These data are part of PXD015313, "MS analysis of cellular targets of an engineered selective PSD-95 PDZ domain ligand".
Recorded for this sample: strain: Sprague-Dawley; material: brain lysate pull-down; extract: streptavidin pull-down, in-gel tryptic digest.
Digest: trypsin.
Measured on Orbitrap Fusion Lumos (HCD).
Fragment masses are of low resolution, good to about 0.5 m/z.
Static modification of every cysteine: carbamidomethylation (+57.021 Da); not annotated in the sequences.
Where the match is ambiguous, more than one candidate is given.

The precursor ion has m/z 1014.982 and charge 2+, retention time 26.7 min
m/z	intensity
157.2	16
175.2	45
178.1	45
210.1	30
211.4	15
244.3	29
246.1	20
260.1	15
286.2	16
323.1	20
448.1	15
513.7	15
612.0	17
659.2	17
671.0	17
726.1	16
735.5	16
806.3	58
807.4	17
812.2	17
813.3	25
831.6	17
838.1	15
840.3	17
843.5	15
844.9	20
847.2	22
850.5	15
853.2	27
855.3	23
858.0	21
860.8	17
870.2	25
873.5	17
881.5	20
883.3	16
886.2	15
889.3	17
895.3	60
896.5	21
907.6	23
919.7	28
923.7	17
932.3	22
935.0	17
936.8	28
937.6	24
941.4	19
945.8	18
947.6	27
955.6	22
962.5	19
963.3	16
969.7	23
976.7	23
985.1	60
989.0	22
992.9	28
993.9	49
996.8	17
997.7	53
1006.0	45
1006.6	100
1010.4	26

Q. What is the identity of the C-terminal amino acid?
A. That is arginine (R).

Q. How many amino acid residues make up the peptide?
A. 16 amino acid residues.

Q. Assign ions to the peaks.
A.
- y1 +R, 175.2
- y4 +VSS, 448.1
- y7 +YHF, 895.3
- y8 +D, 1010.4
- b2 +RE, 286.2
- b6, 806.3
- precursor-18(2+), 1006.0
- b6 M+1, 807.4
- y7 M+1, 896.5

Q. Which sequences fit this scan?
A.
1. REYEIDGRDYHFVSSR (almost certain)